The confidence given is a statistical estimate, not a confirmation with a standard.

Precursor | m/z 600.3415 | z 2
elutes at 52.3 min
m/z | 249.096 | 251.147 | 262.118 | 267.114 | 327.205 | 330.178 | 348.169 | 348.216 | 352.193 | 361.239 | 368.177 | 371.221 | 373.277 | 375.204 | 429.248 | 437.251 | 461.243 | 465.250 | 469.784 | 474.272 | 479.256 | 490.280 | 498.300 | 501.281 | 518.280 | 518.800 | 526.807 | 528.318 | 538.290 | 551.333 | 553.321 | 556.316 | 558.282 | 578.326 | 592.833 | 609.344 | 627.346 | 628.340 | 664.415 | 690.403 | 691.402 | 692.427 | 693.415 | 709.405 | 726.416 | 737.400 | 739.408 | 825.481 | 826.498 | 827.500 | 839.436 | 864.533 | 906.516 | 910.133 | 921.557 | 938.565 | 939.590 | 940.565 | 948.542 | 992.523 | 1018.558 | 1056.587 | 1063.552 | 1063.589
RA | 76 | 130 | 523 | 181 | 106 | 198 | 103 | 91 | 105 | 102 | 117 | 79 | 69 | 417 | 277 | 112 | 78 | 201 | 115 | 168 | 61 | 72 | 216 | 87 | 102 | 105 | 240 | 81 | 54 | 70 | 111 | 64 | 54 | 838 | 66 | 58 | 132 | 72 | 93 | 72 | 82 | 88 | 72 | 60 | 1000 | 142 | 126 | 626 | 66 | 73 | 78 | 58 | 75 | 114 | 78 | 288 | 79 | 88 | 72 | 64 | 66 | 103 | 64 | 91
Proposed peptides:
1) FNLVVEHITK 99%
Precursor mass error: -2.1 ppm | Bonds covered: 7 of 9 | From protein: SusD family protein (SAMN05444388_11092, A0A1M5SQE6) | Organism: Flavobacterium johnsoniae | Neutral mass: 1198.668 Da | Residues the ladder does not order: I8-K10
Identified fragments: 726.416 = y6; 825.481 = y7; 262.118 = b2; 375.204 = b3; 938.565 = y8; 526.807 = y9^2; 498.300 = y4; 474.272 = b4; 627.346 = y5; 469.784 = y8^2; 361.239 = y3; 518.280 = b9-H2O^2; 839.436 = b7; 556.316 = b5-NH3; 609.344 = y5-H2O

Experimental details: Origin (species): Flavobacterium johnsoniae. The proteins had been digested by trypsin. Tandem mass spectra were obtained on timsTOF Pro.